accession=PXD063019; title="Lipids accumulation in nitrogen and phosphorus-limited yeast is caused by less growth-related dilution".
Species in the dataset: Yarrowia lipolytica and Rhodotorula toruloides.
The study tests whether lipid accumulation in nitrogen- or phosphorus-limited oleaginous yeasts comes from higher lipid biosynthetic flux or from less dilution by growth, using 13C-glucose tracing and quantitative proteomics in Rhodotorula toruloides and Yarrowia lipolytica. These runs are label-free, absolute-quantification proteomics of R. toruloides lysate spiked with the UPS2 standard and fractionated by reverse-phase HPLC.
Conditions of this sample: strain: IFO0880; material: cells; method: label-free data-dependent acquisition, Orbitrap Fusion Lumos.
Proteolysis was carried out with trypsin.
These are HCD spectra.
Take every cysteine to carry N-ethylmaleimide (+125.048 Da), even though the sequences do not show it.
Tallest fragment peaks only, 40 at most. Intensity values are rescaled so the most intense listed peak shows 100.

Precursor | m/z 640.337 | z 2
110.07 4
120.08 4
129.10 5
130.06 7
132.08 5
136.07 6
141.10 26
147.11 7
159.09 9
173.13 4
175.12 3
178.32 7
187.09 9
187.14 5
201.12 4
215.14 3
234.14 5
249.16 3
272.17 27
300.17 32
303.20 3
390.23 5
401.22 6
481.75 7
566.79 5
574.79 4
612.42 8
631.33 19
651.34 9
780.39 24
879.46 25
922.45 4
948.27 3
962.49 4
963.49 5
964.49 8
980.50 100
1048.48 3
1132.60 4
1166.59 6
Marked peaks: 120.08 = imm F, 129.10 = y1-H2O, 147.11 = y1, 159.09 = imm W, 173.13 = TV-CO internal, 201.12 = TV internal, 272.17 = a2, 300.17 = b2, 303.20 = y3, 390.23 = y4, 401.22 = b3, 481.75 = y9-H2O++, 574.79 = y10-H2O++, 631.33 = p-H2O++, 651.34 = y6, 780.39 = y7, 879.46 = y8, 962.49 = y9-H2O, 963.49 = y9-NH3, 980.50 = y9, 1166.59 = y10
Top candidate: LWTVENFSGVK (99%)
PTMs: none
Monoisotopic mass: 1278.6608 Da
Intensity explained: 73%
Backbone bonds with an ion: 8 of 10
Observed mass: 1278.659 Da
Residues the ladder does not order: N6-F7, G9-V10